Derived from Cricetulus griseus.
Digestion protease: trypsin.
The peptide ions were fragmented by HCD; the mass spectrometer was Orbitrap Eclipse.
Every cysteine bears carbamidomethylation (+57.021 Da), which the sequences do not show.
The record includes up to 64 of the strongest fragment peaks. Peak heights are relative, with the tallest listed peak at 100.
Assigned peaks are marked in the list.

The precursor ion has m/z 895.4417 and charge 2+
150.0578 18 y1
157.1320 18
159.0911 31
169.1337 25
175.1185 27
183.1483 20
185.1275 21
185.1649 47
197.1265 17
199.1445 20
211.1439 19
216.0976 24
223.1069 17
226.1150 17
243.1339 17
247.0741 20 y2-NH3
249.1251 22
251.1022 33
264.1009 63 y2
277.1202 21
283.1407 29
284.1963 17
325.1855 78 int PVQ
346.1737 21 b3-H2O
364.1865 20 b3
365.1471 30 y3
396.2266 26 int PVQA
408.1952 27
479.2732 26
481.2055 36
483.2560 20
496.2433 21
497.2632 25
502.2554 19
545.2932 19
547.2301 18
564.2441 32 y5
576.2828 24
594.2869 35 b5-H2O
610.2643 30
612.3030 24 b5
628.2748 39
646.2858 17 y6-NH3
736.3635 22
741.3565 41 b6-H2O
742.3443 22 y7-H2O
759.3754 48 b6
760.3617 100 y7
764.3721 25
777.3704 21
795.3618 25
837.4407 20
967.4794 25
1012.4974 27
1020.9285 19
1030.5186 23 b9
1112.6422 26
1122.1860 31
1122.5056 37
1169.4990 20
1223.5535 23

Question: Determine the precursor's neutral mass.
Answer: Computed: 1788.869 Da. Method: (m/z − 1.00728) × 2.

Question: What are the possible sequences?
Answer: ISYFTFIGTPVQATNM (99%)

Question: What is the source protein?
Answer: Thioredoxin-like protein 1 (Txnl1, A0A061ID82), residues 260 to 275.